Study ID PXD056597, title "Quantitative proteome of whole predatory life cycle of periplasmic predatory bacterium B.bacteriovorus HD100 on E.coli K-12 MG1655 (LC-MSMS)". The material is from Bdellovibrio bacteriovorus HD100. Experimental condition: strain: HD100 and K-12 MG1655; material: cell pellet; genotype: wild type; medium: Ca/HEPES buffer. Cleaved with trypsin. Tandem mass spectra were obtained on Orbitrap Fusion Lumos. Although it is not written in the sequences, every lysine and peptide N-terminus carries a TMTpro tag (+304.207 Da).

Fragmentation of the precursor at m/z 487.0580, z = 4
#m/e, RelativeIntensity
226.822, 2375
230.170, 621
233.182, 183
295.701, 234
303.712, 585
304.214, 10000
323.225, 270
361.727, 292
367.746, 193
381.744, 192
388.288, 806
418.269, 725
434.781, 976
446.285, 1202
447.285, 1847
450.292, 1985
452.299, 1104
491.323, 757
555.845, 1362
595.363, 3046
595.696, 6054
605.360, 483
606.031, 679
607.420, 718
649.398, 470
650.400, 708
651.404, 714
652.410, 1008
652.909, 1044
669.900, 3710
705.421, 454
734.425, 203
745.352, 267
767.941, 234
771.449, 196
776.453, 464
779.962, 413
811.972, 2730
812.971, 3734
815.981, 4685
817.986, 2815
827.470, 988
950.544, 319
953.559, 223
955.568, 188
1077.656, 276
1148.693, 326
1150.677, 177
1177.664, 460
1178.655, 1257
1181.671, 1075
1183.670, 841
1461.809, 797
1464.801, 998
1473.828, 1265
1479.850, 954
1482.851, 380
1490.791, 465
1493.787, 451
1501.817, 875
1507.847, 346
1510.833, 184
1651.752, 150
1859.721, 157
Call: MKLEIDKR
Posterior probability: 0.98
Calculated monoisotopic mass: 1944.2012 Da
Precursor mass error: +0.9 ppm
Cleavages seen: 5 of 7
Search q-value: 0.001
Protein match: Beta sliding clamp (dnaN, Q6MRS0)
Residues: 1-8
Protein's organism: Bdellovibrio bacteriovorus
Identified fragments: 295.701 y(2)-17^2+; 304.214 y(2)^2+; 361.727 y(3)^2+; 418.269 y(4)^2+; 434.781 b(2)^2+; 491.323 b(3)^2+; 555.845 b(4)^2+; 607.420 y(2); 669.900 b(6)^2+; 705.421 y(3)-17; 1077.656 y(6)